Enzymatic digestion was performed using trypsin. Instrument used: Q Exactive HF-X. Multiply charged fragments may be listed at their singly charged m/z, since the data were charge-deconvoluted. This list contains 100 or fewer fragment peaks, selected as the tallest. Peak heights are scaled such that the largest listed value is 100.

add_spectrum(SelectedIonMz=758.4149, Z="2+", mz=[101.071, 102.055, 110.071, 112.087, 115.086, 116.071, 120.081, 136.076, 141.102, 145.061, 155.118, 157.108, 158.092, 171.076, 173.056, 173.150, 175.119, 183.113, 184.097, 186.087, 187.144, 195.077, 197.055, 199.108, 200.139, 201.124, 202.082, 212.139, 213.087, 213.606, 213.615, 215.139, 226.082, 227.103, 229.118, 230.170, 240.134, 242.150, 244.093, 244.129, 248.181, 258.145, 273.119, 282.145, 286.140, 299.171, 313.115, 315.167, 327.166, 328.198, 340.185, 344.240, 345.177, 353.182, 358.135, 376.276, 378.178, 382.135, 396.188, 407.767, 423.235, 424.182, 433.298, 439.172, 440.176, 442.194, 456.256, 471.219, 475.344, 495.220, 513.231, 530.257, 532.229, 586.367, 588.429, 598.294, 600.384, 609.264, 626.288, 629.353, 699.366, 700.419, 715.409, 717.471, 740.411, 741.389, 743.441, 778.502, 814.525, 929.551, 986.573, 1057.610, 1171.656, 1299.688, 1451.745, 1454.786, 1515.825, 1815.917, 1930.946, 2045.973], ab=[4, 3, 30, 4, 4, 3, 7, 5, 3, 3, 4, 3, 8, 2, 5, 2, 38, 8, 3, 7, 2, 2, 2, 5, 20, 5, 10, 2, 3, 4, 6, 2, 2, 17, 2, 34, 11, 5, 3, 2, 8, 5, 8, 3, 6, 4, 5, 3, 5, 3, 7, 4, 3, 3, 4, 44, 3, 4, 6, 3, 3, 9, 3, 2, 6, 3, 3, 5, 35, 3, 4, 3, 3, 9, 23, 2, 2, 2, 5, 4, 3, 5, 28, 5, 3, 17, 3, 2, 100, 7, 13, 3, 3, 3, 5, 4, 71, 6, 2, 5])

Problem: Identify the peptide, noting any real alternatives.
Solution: GSLSNAGDPEIVK(+229.16)
Match probability: 0.99

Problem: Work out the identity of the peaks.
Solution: y5 814.525; p 1515.825; y1 376.276; y2 475.344; tag ion 230.170; y3 588.429; y7 986.573; b3-H2O 240.134; internal-SNA 273.119; internal-PEI 340.185; y6 929.551; y4 717.471; b3 258.145; b4-H2O 327.166; internal-NAGD 358.135; b6-NH3 513.231; b5-NH3 442.194; b6 530.257; internal-LSN 315.167; y8 1057.610; b4 345.177; internal-AGD 244.093; y9 1171.656; imm(E) 102.055; b2 145.061

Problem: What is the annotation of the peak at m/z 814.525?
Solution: The ion y5 accounts for m/z 814.525: the last 5 residues (PEIVK), charge 1+.

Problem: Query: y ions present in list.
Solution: y1, y2, y3, y4, y5, y6, y7, y8 and y9.